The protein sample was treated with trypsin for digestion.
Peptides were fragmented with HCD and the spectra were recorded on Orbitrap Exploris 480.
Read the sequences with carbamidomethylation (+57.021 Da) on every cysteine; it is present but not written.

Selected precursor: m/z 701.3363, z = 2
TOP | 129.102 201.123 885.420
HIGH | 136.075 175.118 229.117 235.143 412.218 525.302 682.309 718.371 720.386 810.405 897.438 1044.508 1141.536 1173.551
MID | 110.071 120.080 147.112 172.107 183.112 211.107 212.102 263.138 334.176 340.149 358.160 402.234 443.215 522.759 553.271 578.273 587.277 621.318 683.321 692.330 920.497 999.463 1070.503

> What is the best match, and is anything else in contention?
EVEFSKETYNR
Estimated confidence: almost certain
Competing matches: none close

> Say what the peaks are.
201.123 = a2+ | 897.438 = y7+ | 1044.508 = y8+ | 682.309 = y5+ | 1173.551 = y9+ | 136.075 = immonium Y | 229.117 = b2+ | 175.118 = y1+ | 810.405 = y6+ | 692.330 = p-H2O++ | 553.271 = y4+ | 120.080 = immonium F | 211.107 = b2-H2O+ | 587.277 = y9++ | 358.160 = b3+ | 578.273 = y9-H2O++ | 522.759 = y8++ | 340.149 = b3-H2O+

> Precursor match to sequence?
m/z (calc) = 701.3359; error = +0.6 ppm.

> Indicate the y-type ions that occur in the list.
y1, y4, y5, y6, y7, y8 and y9.

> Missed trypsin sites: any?
Missed sites: 1, after K6.